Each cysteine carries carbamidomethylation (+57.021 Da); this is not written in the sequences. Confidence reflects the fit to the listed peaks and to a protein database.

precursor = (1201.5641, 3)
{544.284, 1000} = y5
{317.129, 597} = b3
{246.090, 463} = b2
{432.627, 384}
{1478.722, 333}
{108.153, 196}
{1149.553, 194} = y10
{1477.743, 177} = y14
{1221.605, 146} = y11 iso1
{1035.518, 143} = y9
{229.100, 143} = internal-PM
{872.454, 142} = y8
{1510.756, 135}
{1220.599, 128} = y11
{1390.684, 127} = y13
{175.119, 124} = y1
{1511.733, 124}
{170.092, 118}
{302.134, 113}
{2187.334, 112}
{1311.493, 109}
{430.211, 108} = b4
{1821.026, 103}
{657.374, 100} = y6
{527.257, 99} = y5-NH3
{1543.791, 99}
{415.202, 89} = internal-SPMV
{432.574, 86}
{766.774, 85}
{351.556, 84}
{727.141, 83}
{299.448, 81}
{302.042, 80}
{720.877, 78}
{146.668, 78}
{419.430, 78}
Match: NMALFEEEMDTSPMVSSLLSGLANYTNLPQGSR (fairly confident, 90%)
Modifications: none | Chemical formula: C153H244N40O54S3 | Calculated monoisotopic mass: 3601.6739 Da | Cleavages seen: 12 of 32 | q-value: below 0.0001 | Measured neutral mass: 3601.670 Da | Residues whose order the peaks leave open: N1-M2, F5-L19, G21-L22, T26-N27, P29-S32

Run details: The sample was taken from Mus musculus. The study asks which hippocampal proteins change during kainate-induced epileptogenesis in mice, and how two putative antiepileptogenic drugs (PSD95BP and the iNOS inhibitor 1400W) modify these changes. Mice received kainic acid or water (control), then PSD95BP, 1400W or vehicle, with n=4 per group. Hippocampi were collected 7 days after status epilepticus for label-free proteomics. Sample details: strain: C57BL/6J; material: hippocampus; time: 7 days after status epilepticus induction. Proteins were proteolysed with trypsin. Analysis was carried out on Q Exactive.